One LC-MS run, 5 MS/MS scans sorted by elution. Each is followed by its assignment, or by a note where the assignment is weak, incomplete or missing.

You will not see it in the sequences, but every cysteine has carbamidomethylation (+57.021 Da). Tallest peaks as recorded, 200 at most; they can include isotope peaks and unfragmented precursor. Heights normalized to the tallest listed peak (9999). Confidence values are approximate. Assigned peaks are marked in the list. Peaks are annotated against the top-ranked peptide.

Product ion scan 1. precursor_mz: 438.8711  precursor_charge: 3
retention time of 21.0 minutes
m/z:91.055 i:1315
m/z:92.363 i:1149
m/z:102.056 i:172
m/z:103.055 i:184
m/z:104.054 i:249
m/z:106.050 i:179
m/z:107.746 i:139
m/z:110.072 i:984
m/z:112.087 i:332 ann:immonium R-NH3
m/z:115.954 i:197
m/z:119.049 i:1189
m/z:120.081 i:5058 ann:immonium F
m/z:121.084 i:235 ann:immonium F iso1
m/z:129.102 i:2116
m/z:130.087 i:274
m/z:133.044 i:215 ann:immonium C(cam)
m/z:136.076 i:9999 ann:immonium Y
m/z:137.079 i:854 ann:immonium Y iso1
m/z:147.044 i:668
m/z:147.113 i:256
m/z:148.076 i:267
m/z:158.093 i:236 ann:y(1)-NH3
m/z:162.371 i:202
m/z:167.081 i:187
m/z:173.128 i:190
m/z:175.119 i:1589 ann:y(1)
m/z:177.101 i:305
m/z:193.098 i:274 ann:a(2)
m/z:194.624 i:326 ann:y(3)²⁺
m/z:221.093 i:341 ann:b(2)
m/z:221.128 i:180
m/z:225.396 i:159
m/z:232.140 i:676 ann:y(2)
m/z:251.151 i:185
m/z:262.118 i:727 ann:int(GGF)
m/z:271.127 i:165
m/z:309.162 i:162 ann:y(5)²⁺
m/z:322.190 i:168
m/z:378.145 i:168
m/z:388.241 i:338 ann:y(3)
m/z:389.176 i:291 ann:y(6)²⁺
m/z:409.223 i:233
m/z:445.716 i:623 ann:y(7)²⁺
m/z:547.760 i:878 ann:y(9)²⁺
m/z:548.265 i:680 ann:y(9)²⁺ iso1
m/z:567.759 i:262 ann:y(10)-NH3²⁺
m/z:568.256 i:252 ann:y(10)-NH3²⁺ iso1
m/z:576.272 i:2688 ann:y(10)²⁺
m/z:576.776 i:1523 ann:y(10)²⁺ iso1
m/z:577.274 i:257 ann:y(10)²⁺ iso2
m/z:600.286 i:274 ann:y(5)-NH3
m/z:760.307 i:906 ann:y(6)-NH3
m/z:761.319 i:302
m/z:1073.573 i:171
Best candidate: YGGFLCNDRGR (0.99)
Precursor error: -1.5 ppm | Intensity explained: 72%

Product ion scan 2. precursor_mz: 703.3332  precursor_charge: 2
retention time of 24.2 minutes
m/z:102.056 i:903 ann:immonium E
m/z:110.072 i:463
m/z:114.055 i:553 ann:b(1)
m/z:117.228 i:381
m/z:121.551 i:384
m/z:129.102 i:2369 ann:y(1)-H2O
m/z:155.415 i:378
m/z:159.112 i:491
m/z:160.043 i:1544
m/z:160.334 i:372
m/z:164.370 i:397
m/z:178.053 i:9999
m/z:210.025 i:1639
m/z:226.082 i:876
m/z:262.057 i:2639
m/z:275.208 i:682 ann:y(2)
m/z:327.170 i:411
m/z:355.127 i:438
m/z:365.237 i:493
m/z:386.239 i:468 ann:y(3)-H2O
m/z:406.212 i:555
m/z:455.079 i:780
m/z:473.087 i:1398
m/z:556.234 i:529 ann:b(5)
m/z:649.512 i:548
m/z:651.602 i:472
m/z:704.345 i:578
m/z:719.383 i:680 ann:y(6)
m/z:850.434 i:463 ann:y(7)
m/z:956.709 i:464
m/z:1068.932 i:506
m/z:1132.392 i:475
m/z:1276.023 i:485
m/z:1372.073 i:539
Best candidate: [Acetyl]-AENQAMSEVEKK (0.90)
Precursor error: -2.6 ppm | Intensity explained: 19%

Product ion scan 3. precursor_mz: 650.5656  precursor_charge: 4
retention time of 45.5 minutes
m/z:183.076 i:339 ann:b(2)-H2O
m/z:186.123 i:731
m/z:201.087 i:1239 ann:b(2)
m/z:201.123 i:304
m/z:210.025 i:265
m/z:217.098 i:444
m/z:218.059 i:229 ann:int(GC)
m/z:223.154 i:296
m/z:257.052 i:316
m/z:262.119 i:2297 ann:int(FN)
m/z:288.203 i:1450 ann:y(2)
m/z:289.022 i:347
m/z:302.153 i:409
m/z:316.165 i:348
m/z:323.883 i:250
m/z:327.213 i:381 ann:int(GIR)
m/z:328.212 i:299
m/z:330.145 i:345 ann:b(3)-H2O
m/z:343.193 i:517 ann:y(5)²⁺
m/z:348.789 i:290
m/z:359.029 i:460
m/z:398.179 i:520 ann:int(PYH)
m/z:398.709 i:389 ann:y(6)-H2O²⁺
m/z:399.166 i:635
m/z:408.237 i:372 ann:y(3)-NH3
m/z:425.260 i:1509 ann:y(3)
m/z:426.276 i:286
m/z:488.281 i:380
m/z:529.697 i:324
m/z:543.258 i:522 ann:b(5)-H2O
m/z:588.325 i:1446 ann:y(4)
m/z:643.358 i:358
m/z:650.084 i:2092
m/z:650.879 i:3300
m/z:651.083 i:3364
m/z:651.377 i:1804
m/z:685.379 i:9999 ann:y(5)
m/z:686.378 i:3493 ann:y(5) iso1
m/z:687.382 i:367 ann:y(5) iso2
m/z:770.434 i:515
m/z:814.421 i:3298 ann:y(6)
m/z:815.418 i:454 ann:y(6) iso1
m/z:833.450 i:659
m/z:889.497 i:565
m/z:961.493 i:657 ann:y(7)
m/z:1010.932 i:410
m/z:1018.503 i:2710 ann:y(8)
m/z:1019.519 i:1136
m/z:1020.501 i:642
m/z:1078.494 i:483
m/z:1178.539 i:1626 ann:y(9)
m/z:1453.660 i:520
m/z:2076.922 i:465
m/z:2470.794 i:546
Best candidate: EAFNVGIRFIGGCCGFEPYHIR (0.90)
Precursor error: +2.8 ppm | Intensity explained: 60%

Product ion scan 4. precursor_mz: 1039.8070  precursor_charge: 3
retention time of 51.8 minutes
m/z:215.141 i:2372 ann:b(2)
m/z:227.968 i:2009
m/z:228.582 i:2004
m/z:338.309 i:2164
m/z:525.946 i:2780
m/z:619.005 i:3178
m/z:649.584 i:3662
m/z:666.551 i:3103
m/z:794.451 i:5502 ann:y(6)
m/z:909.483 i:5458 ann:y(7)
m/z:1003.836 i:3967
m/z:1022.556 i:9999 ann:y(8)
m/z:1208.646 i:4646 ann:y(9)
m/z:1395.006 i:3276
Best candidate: LTLDDAYQENCDEDNLWLDYKNITR (0.60)

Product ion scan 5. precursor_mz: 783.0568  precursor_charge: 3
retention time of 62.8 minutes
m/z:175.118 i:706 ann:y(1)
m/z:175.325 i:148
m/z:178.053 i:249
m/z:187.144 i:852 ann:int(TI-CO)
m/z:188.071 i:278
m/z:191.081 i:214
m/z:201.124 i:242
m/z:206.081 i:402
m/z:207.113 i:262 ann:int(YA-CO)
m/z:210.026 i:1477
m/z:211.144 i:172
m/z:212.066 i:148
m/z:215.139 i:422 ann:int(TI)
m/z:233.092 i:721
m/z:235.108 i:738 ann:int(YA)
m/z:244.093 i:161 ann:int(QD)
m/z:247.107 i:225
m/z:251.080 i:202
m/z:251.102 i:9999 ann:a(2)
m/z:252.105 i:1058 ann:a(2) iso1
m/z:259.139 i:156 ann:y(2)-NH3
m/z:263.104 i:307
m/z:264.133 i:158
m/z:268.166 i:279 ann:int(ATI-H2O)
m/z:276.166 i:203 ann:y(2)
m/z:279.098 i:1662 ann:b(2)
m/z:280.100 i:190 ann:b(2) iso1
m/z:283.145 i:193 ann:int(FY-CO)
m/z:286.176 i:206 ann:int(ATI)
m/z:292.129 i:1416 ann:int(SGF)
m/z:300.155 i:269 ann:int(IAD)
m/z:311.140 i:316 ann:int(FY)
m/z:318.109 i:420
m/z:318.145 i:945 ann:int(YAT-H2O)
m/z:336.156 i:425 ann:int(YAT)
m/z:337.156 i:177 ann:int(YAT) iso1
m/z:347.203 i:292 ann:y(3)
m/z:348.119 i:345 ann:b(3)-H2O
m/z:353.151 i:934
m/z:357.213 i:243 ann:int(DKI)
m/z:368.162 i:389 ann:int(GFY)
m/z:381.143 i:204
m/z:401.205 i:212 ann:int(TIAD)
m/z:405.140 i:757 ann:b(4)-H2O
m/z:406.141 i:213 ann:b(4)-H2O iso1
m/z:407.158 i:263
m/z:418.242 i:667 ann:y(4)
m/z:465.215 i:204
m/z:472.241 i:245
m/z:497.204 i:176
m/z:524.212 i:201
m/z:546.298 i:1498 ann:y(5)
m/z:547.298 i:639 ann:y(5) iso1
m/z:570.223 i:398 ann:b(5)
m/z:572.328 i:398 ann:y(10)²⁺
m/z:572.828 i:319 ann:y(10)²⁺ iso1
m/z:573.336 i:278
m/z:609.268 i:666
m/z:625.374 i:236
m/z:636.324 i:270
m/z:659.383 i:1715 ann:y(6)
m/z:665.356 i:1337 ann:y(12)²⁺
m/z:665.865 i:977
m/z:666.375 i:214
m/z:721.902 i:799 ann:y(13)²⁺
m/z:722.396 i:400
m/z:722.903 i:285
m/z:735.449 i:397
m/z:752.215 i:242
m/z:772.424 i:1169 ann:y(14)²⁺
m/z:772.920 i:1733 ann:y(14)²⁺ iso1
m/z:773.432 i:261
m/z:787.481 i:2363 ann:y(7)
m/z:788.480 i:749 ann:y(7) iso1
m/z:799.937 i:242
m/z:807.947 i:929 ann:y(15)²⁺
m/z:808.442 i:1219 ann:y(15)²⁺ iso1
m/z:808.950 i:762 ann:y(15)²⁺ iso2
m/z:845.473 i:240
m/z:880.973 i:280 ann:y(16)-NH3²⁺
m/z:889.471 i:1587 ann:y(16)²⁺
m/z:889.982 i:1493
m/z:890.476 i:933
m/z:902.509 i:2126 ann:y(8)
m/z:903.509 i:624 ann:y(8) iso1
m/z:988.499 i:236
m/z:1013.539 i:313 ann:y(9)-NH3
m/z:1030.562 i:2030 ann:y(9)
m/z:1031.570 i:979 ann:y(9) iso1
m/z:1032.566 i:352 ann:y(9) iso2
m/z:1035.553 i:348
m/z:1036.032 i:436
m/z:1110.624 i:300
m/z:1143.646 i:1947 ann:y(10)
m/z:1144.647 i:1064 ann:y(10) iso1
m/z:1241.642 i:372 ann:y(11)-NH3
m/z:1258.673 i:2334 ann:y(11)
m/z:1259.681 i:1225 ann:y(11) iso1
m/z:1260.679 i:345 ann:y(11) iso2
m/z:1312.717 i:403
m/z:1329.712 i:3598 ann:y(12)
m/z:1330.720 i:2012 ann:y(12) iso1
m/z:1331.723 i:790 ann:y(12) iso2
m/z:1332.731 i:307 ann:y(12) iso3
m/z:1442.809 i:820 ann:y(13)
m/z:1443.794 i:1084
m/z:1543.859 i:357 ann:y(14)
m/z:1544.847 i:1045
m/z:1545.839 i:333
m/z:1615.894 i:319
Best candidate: DYSGFYATIADLQDKIQAATR (0.99)
Precursor error: -0.3 ppm | Intensity explained: 77%

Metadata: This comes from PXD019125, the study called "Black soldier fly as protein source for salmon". Organism of origin: Salmo salar. Sample conditions: material: skin mucus; time: 7 weeks of feeding. Cleavage enzyme: trypsin. Spectra from Q Exactive, fragmentation method HCD.